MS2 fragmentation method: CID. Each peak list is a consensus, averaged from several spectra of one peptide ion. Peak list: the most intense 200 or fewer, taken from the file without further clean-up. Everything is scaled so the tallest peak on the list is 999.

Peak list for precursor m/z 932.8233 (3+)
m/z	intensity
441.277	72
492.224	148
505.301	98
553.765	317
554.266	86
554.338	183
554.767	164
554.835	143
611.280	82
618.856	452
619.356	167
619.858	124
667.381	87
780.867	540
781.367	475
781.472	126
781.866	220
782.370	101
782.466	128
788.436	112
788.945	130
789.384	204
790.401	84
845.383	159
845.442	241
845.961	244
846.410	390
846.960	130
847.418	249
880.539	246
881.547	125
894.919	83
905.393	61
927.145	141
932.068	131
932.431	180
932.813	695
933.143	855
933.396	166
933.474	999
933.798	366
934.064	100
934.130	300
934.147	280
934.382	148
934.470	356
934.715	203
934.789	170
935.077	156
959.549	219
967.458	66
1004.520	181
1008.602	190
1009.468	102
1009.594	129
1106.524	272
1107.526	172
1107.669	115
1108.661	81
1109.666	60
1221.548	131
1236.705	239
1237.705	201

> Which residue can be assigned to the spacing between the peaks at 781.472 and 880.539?
Difference 99.067, in line with valine (V) (residue mass 99.068).

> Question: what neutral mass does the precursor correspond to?
Computed: 2795.448 Da. Method: (m/z − 1.00728) × 3.

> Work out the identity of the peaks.
y4 (492.224), y7 (789.384), y8 (846.410), y9 (1009.468), y10 (1106.524), y10 2+ (553.765), y11 (1221.548), y11 2+ (611.280), y14 2+ (780.867), y15 2+ (845.383), y16 2+ (894.919), b7 (781.472), b8 (880.539), b9 (1008.602), b10 (1107.669), b10 2+ (554.338), b11 (1236.705), b11 2+ (618.856), b12 2+ (667.381), b14 2+ (788.436), b15 2+ (845.961), b18 2+ (1004.520), precursor-NH3 3+ (927.145), precursor 3+ (932.813), y10 2+ isotope (554.266), b10 2+ isotope (554.835), b11 2+ isotope (619.356), b11 2+ 2nd isotope (619.858), y14 2+ isotope (781.367), y14 2+ 2nd isotope (781.866), y14 2+ 3rd isotope (782.370), b7 isotope (782.466), b14 2+ isotope (788.945), y7 isotope (790.401), y8 isotope (847.418), b8 isotope (881.547), precursor 3+ isotope (933.143), precursor 3+ 2nd isotope (933.474), precursor 3+ 3rd isotope (933.798), b9 isotope (1009.594), y10 isotope (1107.526), b10 isotope (1108.661), b10 2nd isotope (1109.666), b11 isotope (1237.705)

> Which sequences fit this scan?
SIKPELIVQVEPIEDPYGPSITDEK
P(correct): 99%

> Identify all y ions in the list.
y4, y7, y8, y9, y10, y11, y14, y15 and y16.

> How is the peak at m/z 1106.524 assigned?
m/z 1106.524 represents y10, namely the last 10 residues (PYGPSITDEK), charge 1+.